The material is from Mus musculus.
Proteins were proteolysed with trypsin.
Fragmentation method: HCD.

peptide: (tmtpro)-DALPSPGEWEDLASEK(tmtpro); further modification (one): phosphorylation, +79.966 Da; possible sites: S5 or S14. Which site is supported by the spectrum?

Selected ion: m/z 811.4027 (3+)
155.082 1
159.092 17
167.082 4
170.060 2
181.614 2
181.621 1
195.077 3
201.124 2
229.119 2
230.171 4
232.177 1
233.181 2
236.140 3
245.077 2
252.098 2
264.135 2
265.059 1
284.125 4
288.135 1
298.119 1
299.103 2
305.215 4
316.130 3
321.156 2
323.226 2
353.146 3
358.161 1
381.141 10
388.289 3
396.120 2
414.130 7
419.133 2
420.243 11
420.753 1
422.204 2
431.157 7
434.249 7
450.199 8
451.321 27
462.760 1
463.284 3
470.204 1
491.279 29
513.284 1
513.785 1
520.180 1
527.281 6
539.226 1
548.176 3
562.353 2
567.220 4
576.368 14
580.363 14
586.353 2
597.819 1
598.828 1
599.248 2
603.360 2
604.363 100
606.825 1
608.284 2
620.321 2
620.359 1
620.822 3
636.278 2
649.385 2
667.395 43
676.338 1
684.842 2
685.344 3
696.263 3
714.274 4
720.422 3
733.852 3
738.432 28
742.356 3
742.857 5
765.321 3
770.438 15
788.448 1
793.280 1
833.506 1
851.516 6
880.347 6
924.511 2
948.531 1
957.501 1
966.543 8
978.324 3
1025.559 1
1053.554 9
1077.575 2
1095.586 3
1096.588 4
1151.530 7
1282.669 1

So it is S5: (tmtpro)-DALPS(ph)PGEWEDLASEK(tmtpro). y3 at 667.395, y4 at 738.432 and y6 at 966.543 can be matched with the modification on S5, but not with it on S14.

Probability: 0.99
Annotation:
y1 451.32
y2 580.36
y3 667.40
y4 738.43
y5 851.52
y6 966.54
y7 1095.59
b1 420.24
b2 491.28
b3 604.36
b8 1151.53
y2-18 562.35
y3-18 649.39
y4-18 720.42
y5-18 833.51
y6-18 948.53
y7-18 1077.58
b3-18 586.35
b5-98 770.44
b7-98 924.51
b8-98 1053.55
a2 463.28
a3 576.37
int. PG 155.08
int. DL-28 201.12
int. DL 229.12
int. ED 245.08
int. PS(ph) 265.06
int. PGE 284.13
int. EW-28 288.14
int. EW-18 298.12
int. EW 316.13
int. EDL 358.16
int. PS(ph)PG 419.13
int. WED 431.16
int. PGEW 470.20
int. PS(ph)PGE 548.18
int. PGEWE 599.25
int. PGEWED 714.27
immonium W 159.09
intact tag 305.22
y7 M+1 1096.59